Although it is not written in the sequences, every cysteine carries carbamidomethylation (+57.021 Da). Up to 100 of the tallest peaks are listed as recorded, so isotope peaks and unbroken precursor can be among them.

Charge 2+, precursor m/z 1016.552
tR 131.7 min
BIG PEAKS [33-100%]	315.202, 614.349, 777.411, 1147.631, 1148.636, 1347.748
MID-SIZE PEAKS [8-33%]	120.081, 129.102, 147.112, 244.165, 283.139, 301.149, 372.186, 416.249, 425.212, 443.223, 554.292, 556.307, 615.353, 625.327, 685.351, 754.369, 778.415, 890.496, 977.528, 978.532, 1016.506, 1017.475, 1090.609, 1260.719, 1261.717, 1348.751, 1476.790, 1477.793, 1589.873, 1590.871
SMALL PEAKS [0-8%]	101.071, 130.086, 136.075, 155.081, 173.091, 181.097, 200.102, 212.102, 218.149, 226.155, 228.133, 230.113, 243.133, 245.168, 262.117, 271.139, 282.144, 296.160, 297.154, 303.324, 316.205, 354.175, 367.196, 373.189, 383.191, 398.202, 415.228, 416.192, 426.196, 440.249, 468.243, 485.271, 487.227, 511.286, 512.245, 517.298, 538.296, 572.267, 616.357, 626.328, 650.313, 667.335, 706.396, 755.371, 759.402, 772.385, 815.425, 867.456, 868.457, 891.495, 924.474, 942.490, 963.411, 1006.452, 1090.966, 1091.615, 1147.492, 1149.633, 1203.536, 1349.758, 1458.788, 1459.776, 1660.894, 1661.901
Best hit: unknown

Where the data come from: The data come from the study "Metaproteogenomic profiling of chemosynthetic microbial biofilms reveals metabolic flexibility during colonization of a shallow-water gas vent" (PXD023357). The sample: organism: microbial mat metagenome (Epsilon- and Gammaproteobacteria); material: filamentous microbial biofilm; setting: shallow-water marine gas vent, about 3 m depth; extract: total protein, Laemmli buffer and urea, in-gel trypsin digest; method: label-free nanoLC-MS/MS, C18, Q Exactive HF, data-dependent acquisition. Protease used: trypsin.